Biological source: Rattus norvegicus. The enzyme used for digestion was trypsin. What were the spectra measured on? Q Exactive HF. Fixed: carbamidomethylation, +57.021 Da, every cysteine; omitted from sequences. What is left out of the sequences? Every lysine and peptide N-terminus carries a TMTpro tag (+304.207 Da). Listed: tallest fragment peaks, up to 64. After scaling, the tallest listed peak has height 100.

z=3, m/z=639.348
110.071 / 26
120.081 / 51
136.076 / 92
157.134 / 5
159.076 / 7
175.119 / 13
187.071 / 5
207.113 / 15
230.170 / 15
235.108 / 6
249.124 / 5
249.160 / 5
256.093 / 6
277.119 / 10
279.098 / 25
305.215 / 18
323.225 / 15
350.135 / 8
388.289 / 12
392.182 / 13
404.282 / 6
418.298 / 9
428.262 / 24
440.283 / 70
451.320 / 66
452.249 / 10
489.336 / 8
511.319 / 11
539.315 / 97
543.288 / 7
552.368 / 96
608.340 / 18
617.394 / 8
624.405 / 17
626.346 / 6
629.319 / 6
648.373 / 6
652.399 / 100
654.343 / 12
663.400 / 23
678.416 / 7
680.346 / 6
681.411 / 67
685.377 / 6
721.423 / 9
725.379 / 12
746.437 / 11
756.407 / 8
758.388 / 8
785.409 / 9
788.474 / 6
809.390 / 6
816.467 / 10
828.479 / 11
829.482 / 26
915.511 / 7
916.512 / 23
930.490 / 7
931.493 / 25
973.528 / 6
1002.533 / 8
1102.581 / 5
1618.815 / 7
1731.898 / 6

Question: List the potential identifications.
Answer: YALYDASFETK [99%]

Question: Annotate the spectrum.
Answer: Imm-F (120.081) | Imm-Y (136.076) | int. AS (159.076) | int. DA (187.071) | int. SF-CO (207.113) | int. SF (235.108) | int. FE-CO (249.124) | int. FE (277.119) | int. YD (279.098) | tag ion (305.215) | int. YDA (350.135) | int. LYD (392.182) | a1 (440.283) | y1 (451.320) | a2 (511.319) | b2 (539.315) | y2 (552.368) | a3 (624.405) | b3 (652.399) | y3-H2O (663.400) | y3 (681.411) | y4 (828.479) | y5 (915.511) | b5 (930.490)

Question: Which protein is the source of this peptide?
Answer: Destrin (Dstn, Q7M0E3), residues 82 to 92; it is shared, with other genes numbering 1.

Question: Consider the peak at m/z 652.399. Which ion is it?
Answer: The identity of the m/z 652.399 peak is b3: the first 3 residues (YAL), charge 1+.

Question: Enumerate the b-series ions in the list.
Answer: b2, b3 and b5.

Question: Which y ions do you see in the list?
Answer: y1, y2, y3, y4 and y5.